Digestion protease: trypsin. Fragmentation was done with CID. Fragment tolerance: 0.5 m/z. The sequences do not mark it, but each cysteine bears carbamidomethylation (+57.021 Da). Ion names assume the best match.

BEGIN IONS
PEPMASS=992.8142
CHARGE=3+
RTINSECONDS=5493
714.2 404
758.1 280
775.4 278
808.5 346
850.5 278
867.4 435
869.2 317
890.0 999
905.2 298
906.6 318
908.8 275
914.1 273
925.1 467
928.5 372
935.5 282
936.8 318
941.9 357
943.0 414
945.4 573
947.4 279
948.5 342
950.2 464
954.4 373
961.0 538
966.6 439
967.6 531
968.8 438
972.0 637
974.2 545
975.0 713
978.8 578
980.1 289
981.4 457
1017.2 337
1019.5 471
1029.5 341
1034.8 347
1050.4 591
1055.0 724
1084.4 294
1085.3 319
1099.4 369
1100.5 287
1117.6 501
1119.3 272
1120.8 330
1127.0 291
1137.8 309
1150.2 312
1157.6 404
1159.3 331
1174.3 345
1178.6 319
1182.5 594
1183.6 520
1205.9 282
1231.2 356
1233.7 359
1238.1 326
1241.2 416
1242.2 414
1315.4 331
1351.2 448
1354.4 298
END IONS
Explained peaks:
1084.4 → y10
1241.2 → y21++
1354.4 → y23++
1119.3 → b9
775.4 → b12++
947.4 → b15++
1351.2 → b23++
Likeliest peptide: LRPEDMFETWEDDLN(deam)GIHIVAFAEK
Confidence: 85%
Modified residues: deamidation on N15 | Elemental formula: C134H198N32O43S | Theoretical neutral mass: 2975.4011 Da | Matched intensity: 9% | Backbone bonds with an ion: 6 of 24 | Measured neutral mass: 2975.421 Da